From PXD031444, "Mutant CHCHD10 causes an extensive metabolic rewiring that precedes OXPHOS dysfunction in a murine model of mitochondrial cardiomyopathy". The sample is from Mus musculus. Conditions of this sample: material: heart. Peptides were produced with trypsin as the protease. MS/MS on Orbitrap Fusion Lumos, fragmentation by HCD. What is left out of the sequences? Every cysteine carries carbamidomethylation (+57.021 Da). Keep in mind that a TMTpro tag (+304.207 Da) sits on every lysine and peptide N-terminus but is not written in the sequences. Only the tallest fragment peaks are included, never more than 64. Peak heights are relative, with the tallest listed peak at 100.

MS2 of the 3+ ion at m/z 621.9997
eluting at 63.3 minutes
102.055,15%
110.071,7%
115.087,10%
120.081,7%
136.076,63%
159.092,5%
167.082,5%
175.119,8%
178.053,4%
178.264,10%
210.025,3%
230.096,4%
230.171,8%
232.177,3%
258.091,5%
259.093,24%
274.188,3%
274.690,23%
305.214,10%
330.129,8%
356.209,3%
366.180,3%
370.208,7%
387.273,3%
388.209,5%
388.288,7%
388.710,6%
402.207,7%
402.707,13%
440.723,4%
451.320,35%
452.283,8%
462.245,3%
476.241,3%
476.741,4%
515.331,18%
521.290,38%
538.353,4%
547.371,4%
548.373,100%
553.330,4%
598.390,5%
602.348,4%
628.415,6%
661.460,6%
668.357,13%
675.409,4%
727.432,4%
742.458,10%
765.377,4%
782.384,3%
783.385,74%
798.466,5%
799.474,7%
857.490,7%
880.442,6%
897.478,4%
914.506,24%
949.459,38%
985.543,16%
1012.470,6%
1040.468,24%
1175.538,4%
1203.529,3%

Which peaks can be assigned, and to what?
| m/z | ion |
|---|---|
| 451.320 | y1 |
| 548.373 | y2 |
| 274.690 | y2 2+ |
| 661.460 | y3 |
| 452.283 | b1 |
| 553.330 | b2 |
| 668.357 | b3 |
| 783.385 | b4 |
| 880.442 | b5 |
| 1040.468 | b6 |
| 1203.529 | b7 |
| 765.377 | b4-H2O |
| 1012.470 | a6 |
| 1175.538 | a7 |
| 230.096 | internal-PC-CO |
| 258.091 | internal-PC |
| 120.081 | Imm-F |
| 136.076 | Imm-Y |
| 305.214 | cleaved tag |

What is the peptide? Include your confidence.
- FTDDPCYLPK (almost certain)

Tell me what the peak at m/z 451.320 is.
You are looking at y1 at m/z 451.320, which corresponds to the last residue (K), charge 1+.

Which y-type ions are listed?
y1, y2 and y3.